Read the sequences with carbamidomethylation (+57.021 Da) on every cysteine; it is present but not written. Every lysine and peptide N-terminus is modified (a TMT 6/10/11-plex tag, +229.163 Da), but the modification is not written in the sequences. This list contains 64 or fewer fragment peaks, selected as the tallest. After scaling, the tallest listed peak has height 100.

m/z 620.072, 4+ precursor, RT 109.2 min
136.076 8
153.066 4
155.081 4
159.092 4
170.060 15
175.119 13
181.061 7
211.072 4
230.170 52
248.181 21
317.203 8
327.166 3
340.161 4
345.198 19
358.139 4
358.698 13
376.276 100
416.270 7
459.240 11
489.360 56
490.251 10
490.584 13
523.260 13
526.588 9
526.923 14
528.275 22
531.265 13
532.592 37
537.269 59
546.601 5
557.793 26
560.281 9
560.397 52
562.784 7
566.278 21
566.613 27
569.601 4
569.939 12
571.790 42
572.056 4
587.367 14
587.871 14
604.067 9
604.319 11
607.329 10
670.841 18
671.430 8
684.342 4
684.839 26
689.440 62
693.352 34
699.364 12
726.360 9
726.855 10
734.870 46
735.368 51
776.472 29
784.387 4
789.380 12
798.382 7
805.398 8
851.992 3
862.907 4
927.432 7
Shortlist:
* DNTRPGANSPEM[+15.9949]WSEAIK - 90%
Chemical formula: C100[13C]8H171N27[15N]2O35S
Calculated mass: 2476.2422 Da
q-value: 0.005
Protein: ATP-dependent RNA helicase DDX1 (DDX1, Q92499)
Taxon: Homo sapiens
Measured neutral mass: 2476.259 Da
Residues the ladder does not order: T3-R4, P5-N8, P10-E11, M12-W13
Peak labels:
ion	m/z
y1	376.276
y4	689.440
y2	489.360
y3	560.397
intact tag	230.170
b9++	571.790
y5	776.472
b11++	684.839
b8++	528.275
b1	345.198
b4++	358.698
b4-NH3	699.364
b2	459.240
precursor-CH4SO++++ isotope	604.319
precursor-CH4SO++++	604.067
y4-H2O	671.430
a1	317.203
b9-H2O++	562.784
imm. W	159.092
PGAN internal	340.161
PG internal	155.081

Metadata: Sample from Homo sapiens. The sample: material: lung tissue; clinical group: never-smoker lung adenocarcinoma without EGFR or ALK alteration; extract: tryptic peptides, high-pH reversed-phase fraction, global proteome; fraction: 8. Protease: trypsin. Mass spectrometer: Q Exactive. Fragmentation method: HCD.